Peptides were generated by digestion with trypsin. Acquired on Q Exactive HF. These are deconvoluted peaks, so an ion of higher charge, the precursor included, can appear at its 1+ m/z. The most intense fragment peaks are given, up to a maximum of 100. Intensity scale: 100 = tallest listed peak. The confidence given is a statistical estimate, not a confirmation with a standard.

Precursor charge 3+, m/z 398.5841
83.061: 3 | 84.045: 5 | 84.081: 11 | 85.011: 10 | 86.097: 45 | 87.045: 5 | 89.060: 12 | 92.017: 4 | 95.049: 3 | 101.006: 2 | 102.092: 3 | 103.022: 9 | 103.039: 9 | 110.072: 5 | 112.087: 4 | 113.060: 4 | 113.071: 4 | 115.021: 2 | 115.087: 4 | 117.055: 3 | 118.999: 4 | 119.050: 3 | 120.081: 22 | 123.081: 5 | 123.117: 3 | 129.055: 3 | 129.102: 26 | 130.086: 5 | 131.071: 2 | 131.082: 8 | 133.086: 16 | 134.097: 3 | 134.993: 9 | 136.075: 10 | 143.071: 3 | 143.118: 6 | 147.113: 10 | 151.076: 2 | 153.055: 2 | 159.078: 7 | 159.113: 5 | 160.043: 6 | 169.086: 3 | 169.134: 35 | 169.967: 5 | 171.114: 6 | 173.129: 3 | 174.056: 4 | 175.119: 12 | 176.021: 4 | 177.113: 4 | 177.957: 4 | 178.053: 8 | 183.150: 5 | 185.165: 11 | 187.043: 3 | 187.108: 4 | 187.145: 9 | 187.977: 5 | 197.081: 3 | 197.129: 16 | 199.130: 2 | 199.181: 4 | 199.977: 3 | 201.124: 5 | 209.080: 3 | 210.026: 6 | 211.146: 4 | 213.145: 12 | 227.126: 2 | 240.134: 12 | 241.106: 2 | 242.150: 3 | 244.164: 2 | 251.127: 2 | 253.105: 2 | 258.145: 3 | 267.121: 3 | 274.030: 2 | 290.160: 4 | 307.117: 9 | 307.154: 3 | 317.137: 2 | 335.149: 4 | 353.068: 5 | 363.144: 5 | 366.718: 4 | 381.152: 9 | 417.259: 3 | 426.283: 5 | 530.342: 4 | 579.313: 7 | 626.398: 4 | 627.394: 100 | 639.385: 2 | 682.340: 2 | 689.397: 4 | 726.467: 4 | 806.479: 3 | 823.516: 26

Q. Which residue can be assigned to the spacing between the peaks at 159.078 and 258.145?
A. Difference 99.067, in line with valine (V) (residue mass 99.068).

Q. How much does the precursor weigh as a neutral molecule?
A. Taking the proton mass 1.00728 off the m/z and then multiplying by 3 gives 1192.730 Da.

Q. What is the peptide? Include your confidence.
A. ASVIPVPLNKR [0.99]

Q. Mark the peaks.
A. 84.081 is Imm-K-NH3, 86.097 is Imm-L/I, 112.087 is Imm-R-NH3, 131.082 is a2, 159.078 is b2, 175.119 is y1, 240.134 is b3-H2O, 258.145 is b3, 417.259 is y3, 530.342 is y4, 627.394 is y5, 726.467 is y6, 823.516 is y7

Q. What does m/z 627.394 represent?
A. The m/z 627.394 peak is y5, meaning the last 5 residues (PLNKR), charge 1+.

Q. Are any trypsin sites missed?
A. Missed after K10; count 1.